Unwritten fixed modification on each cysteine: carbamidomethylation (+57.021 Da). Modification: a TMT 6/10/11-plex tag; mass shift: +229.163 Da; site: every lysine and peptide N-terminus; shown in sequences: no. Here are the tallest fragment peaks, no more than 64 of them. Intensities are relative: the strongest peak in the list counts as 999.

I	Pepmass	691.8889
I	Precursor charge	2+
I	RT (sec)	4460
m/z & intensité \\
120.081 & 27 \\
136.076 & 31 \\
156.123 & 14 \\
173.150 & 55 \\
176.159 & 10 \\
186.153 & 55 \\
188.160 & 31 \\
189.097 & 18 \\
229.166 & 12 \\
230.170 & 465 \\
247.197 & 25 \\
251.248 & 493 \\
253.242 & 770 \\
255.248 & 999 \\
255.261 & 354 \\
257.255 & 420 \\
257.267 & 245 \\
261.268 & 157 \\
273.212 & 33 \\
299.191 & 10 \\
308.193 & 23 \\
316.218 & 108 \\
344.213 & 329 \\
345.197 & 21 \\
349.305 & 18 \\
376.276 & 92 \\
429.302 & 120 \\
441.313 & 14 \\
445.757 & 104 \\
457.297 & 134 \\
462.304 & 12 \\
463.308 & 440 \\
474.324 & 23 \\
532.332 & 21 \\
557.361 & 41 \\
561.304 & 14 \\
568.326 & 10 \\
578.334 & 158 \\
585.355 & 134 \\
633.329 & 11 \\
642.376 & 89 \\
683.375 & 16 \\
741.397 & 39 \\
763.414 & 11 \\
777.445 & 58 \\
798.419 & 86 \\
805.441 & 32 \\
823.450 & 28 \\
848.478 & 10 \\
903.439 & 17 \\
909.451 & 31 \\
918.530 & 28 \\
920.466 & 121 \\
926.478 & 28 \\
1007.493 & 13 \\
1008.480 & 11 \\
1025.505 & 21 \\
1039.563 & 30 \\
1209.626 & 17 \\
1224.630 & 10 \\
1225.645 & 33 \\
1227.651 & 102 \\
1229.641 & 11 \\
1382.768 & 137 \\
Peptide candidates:
1. NLQGYN[+0.9840]SK - firm
Modified residues: deamidation on N6
Calculated monoisotopic mass: 1381.7607 Da
Precursor error: +1.8 ppm
Bonds covered: 7 of 7
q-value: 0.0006
Assigned peaks: y1 at 376.28, y2 at 463.31, y3 at 578.33, y4 at 741.40, y5 at 798.42, y6 at 926.48, y7 at 1039.56, b1 at 344.21, b2 at 457.30, b3 at 585.36, b4 at 642.38, b5 at 805.44, b6 at 920.47, b7 at 1007.49, y3-17 at 561.30, y6-17 at 909.45, b3-17 at 568.33, b6-17 at 903.44, a1 at 316.22, a2 at 429.30, a3 at 557.36, a5 at 777.45, p-17^2 at 683.38, p at 1382.77, imm Y at 136.08, tag ion at 230.17

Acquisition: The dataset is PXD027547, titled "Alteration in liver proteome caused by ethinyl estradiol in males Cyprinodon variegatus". Source species: Cyprinodon variegatus. Sample conditions: run type: fraction series; material: liver; sex: male; TMT mix: 5 ethinyl estradiol 100 ng/L pools and 5 solvent control (DMSO) pools; time: 7 days exposure. Proteins were cut into peptides with trypsin. Instrument of acquisition: LTQ Orbitrap Elite.